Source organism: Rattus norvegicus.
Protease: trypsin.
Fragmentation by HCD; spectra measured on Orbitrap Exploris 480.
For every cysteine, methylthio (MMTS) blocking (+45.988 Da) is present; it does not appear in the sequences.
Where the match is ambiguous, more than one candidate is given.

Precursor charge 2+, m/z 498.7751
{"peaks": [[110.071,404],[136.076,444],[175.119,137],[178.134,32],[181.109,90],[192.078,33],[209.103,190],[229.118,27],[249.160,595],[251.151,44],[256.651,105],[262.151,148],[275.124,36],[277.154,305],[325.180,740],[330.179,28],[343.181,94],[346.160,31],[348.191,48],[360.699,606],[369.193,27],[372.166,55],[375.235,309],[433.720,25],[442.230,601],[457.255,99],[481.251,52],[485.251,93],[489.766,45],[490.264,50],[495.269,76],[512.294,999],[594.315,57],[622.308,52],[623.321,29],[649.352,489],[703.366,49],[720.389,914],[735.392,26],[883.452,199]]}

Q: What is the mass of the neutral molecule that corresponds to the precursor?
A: In daltons, 995.536, from (m/z − 1.00728) × 2.

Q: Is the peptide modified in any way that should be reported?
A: No, none to report.

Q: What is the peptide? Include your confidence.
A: LYAHHLSR, near certain

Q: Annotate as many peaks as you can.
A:
175.119,y1+ +R
262.151,y2+ +S
375.235,y3+ +L
512.294,y4+ +H
256.651,y4++
649.352,y5+ +H
325.180,y5++
720.389,y6+ +A
360.699,y6++
883.452,y7+ +Y
442.230,y7++
277.154,b2+ +LY
348.191,b3+ +A
485.251,b4+ +H
622.308,b5+ +H
735.392,b6+ +L
495.269,y4-NH3+
703.366,y6-NH3+
433.720,y7-NH3++
330.179,b3-H2O+
249.160,a2+
457.255,a4+
594.315,a5+
489.766,precursor-H2O++
490.264,precursor-NH3++
181.109,internal AH-CO
209.103,internal AH
251.151,internal HL
275.124,internal HH
346.160,internal AHH
372.166,internal YAH
110.071,H immonium
136.076,Y immonium

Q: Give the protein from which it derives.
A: Dipeptidyl peptidase 3 (Dpp3, O55096), residues 32 to 39 (other genes whose proteins hold it: 1).

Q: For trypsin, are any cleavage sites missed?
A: No.

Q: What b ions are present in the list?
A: b2, b3, b4, b5 and b6.